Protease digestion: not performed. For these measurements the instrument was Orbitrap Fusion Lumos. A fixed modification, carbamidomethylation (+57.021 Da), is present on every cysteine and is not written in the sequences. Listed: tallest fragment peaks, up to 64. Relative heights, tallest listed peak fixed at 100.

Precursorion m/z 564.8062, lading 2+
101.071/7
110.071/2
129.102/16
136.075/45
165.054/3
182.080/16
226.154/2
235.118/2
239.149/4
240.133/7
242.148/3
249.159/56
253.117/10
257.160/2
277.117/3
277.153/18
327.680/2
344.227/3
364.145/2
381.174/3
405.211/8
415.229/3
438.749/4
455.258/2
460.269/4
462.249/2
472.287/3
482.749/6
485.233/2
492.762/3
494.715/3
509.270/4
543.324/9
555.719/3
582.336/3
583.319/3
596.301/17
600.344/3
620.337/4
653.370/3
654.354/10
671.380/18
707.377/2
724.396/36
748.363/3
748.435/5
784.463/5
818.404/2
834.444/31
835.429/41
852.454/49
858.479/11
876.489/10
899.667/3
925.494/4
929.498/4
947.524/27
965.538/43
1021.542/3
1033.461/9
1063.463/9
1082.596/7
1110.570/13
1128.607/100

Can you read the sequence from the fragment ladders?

Neutral precursor mass: 1127.598 Da, from m/z 564.8062 at charge 2+.

y series (read from the C-terminus; start 19.018, water plus a proton):
y1 182.080: +163.062 = Y
y2 253.117: +71.037 = A
y3 381.174: +128.057 = Q
y4 509.270: +128.096 = K
y5 596.301: +87.031 = S
y6 724.396: +128.095 = K
y7 852.454: +128.058 = Q
y8 965.538: +113.084 = L/I
Step from the last y ion to MH+: 163.07 = Y

The b-ion series, read from the N-terminus, with a start of 1.007 (one proton):
b2 277.153: +276.146 = possibly L/I + Y
b3 405.211: +128.058 = Q
b5 620.337: +215.126 = possibly K + S
b6 748.435: +128.098 = K
b7 876.489: +128.054 = Q
b8 947.524: +71.035 = A
MH+ minus water minus the last b ion: 163.07 = Y

The matching sequence is YLQKSKQAY, which has a calculated mass of 1127.598 Da. Telling L from I takes more than these masses.

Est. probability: 0.99
Assignments:
* 101.071 = Imm-Q
* 136.075 = Imm-Y
* 182.080 = y1
* 242.148 = internal-LQ
* 249.159 = a2
* 253.117 = y2
* 257.160 = internal-QK
* 277.153 = b2
* 344.227 = internal-KSK
* 364.145 = y3-NH3
* 381.174 = y3
* 405.211 = b3
* 415.229 = internal-SKQA
* 438.749 = b7 2+
* 472.287 = internal-QKSK
* 509.270 = y4
* 596.301 = y5
* 620.337 = b5
* 724.396 = y6
* 748.435 = b6
* 834.444 = y7-H2O
* 835.429 = y7-NH3
* 852.454 = y7
* 858.479 = b7-H2O
* 876.489 = b7
* 947.524 = b8
* 965.538 = y8
* 1128.607 = prec